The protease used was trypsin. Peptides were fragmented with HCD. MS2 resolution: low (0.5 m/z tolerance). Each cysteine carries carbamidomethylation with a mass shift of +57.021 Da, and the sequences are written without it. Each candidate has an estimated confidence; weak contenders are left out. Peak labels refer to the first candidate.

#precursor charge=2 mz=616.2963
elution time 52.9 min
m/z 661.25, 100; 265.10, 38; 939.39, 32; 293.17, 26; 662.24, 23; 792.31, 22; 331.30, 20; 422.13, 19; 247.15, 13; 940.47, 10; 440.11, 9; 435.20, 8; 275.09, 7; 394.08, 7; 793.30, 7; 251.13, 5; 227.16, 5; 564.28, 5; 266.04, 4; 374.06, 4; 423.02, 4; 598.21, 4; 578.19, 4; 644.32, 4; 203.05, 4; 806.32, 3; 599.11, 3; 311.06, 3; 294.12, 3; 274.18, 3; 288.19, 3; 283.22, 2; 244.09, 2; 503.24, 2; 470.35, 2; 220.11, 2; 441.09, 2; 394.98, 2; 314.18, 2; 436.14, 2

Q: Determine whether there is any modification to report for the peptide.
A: The answer is no.

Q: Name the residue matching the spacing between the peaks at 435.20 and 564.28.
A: A difference of 129.08 is observed; it matches glutamate (E), residue mass 129.04.

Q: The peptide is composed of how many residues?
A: The peptide is 9 residues long.

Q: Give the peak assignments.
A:
m/z 288.19: y2 +LR
m/z 435.20: y3 +F
m/z 564.28: y4 +E
m/z 661.25: y5 +P
m/z 331.30: y5^2+
m/z 792.31: y6 +M
m/z 939.39: y7 +F
m/z 470.35: y7^2+
m/z 293.17: b2 +EY
m/z 440.11: b3 +F
m/z 644.32: y5-NH3
m/z 275.09: b2-H2O
m/z 422.13: b3-H2O
m/z 265.10: a2
m/z 423.02: b3-H2O iso1
m/z 436.14: y3 iso1
m/z 441.09: b3 iso1
m/z 662.24: y5 iso1
m/z 793.30: y6 iso1
m/z 940.47: y7 iso1

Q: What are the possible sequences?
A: EYFMPEFLR
Assignment confidence: firm
Other candidates: -

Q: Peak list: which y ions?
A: y2, y3, y4, y5, y6 and y7.

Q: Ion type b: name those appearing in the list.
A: b2 and b3.

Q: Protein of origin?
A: Uncharacterized metallophosphoesterase YunD (yunD, O32133), residues 445 to 453.